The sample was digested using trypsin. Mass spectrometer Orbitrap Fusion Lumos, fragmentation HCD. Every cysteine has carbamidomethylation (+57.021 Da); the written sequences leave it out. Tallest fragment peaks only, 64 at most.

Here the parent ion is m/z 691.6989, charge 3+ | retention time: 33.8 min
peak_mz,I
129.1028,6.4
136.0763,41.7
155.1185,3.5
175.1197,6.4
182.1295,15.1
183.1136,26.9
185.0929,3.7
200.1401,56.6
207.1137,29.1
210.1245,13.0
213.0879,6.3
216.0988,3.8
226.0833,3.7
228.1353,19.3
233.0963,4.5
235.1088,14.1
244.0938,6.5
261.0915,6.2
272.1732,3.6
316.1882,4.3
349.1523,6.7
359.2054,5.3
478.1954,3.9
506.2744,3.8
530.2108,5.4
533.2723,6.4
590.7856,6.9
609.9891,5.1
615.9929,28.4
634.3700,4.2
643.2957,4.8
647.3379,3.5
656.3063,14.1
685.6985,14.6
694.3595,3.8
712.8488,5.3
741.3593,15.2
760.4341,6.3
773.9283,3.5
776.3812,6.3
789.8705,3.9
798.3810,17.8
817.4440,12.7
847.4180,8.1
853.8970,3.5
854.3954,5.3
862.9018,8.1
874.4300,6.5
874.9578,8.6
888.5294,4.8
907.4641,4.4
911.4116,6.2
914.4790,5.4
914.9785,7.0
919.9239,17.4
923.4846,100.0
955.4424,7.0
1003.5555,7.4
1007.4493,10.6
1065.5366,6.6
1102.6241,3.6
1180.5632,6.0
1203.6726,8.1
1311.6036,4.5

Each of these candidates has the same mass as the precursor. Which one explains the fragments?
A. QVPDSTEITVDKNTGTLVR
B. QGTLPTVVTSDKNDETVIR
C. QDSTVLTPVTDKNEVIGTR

The answer is A, QVPDSTEITVDKNTGTLVR. Totals of matched b and y ions: 11 for A, 1 for B and 2 for C.

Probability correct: 0.99
Marked peaks:
y1: 175.1197
a2: 200.1401
b2-H2O: 210.1245
b2: 228.1353
int PDSTE: 530.2108
y17+++: 615.9929
int PDSTEI: 643.2957
precursor-H2O+++: 685.6985
y7: 760.4341
y14++: 773.9283
y15++: 817.4440
y16++: 874.9578
y8: 888.5294
y17-H2O++: 914.4790
y17-NH3++: 914.9785
y17++: 923.4846
y9: 1003.5555
y10: 1102.6241
y11: 1203.6726